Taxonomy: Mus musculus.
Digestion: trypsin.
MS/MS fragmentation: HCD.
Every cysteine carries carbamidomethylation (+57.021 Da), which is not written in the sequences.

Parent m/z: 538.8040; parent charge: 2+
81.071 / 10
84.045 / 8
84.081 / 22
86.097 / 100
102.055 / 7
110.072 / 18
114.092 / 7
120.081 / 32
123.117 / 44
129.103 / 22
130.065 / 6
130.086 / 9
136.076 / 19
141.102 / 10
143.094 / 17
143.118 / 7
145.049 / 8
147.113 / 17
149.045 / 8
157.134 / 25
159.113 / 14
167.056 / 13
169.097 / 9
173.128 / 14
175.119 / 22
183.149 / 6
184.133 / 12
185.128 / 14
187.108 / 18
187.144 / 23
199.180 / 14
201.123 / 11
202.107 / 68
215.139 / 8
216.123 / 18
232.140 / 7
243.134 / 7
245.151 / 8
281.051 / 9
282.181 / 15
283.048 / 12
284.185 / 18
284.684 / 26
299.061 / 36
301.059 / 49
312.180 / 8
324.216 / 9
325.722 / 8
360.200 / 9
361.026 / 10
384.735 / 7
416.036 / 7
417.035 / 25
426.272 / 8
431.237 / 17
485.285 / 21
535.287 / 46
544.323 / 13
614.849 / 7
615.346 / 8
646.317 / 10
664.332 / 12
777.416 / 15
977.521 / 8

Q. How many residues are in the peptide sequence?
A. 10 residues long.

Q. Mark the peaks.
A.
- 147.11: y1
- 535.29: y5
- 664.33: y6
- 777.42: y7
- 187.11: b2
- 129.10: y1-H2O
- 130.09: y1-NH3
- 646.32: y6-H2O
- 169.10: b2-H2O
- 282.18: b3-H2O
- 159.11: a2
- 84.05: Imm-E-H2O
- 84.08: Imm-K-NH3
- 86.10: Imm-L/I
- 102.06: Imm-E
- 120.08: Imm-F

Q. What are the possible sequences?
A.
- VSIIEPGSFK (very strong)

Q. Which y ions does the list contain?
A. y1, y5, y6 and y7.

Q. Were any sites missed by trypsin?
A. None were missed.

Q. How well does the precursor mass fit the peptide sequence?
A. The computed m/z is 538.8030; the error is therefore +1.9 ppm.